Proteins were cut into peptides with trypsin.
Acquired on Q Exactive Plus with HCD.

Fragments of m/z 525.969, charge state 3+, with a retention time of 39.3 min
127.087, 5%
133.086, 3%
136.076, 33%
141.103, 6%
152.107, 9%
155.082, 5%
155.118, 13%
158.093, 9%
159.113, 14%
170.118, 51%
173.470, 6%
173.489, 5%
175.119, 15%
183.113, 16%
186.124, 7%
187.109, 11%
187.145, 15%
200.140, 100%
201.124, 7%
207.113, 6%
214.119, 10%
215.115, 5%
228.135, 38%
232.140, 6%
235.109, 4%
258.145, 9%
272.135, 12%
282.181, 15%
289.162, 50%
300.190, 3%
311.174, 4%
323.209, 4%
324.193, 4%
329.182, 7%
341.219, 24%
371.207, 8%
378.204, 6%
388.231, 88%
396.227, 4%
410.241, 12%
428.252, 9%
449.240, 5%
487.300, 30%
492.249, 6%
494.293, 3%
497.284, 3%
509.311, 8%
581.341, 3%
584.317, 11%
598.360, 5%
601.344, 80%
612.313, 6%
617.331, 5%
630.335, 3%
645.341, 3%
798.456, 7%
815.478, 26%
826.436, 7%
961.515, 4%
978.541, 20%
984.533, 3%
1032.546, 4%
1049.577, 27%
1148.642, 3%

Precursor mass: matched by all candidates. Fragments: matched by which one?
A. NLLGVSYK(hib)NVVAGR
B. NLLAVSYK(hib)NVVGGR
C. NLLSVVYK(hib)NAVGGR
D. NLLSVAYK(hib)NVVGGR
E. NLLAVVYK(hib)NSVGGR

D = NLLSVAYK(hib)NVVGGR. Per candidate, the matched b and y ions number 4 for A, 11 for B, 9 for C, 14 for D and 7 for E.

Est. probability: 0.90
Ion assignments:
ion	m/z
Imm-Y	136.076
y1-NH3	158.093
int(SV-CO)	159.113
y1	175.119
int(LS-H2O)	183.113
int(NV-CO)	186.124
int(SV)	187.109
a2	200.140
int(LS)	201.124
int(AY-CO)	207.113
int(NV)	214.119
y2-NH3	215.115
b2	228.135
y2	232.140
int(AY)	235.109
int(SVA)	258.145
y3-NH3	272.135
int(LSV-H2O)	282.181
y3	289.162
int(LSV)	300.190
b3-H2O	323.209
b3-NH3	324.193
int(K(hib)N)	329.182
b3	341.219
y4-NH3	371.207
int(YK(hib))	378.204
y4	388.231
b4-H2O	410.241
b4	428.252
int(AYK(hib))	449.240
y5	487.300
int(YK(hib)N)	492.249
b5-H2O	509.311
y6-NH3	584.317
b6	598.360
y6	601.344
y7-NH3	798.456
y7	815.478
y8-NH3	961.515
y8	978.541
y9-NH3	1032.546
y9	1049.577
y10	1148.642